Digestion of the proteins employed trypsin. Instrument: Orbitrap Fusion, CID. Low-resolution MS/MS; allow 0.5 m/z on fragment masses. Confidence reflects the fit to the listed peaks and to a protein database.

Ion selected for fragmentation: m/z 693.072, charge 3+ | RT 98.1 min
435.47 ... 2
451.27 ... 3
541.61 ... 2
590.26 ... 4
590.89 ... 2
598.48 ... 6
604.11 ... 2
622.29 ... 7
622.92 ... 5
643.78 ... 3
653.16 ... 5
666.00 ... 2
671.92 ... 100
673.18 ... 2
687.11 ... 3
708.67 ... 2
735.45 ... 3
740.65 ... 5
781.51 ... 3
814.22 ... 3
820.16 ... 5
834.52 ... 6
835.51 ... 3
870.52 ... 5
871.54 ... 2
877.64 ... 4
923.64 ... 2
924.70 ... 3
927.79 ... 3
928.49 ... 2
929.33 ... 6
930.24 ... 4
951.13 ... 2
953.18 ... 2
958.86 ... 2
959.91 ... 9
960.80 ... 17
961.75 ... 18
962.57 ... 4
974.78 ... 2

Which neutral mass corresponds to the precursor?
A neutral mass of 2076.194 Da follows from (m/z − 1.00728) × 3.

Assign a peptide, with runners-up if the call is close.
(tmtpro)-FK(tmtpro)M(ox)PDVHFK(tmtpro)
Confidence: fairly high
Other contenders: none

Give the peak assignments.
| m/z | ion |
|---|---|
| 451.27 | y1+ |
| 598.48 | y2+ |
| 735.45 | y3+ |
| 834.52 | y4+ |
| 671.92 | b6++ |
| 740.65 | b7++ |
| 835.51 | y4+ 13C |